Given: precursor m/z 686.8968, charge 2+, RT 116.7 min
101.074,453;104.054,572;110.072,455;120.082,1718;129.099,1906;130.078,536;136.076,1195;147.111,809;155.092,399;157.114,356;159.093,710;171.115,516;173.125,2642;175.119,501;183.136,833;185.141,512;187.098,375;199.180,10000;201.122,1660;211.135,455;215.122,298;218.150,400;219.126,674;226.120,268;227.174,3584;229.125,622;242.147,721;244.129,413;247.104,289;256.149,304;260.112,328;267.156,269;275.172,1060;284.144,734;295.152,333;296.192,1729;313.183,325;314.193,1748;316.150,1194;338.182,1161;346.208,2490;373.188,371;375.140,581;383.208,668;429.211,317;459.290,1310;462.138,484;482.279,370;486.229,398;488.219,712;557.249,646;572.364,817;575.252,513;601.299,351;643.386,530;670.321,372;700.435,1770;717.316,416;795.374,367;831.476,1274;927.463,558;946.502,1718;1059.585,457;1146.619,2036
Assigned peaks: 147.111 y1 +K, 218.150 y2 +A, 275.172 y3 +G, 346.208 y4 +A, 459.290 y5 +I, 700.435 y8 +GAL, 831.476 y9 +M, 946.502 y10 +D, 1059.585 y11 +L, 1146.619 y12 +S, 227.174 b2 +LI, 201.122 y2-NH3, 199.180 a2, 316.150 internal SLD, 373.188 internal MGAL, 104.054 immonium M
Assignment: LISLDMGALIAGAK (toss-up) or LISLDMGALLAGAK (long shot)
Observed mass: 1371.779 Da

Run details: The sample was prepared from Solanum tuberosum. Sample details: material: tuber tissue. Proteolysis: trypsin. The experiment used Q Exactive as its mass spectrometer.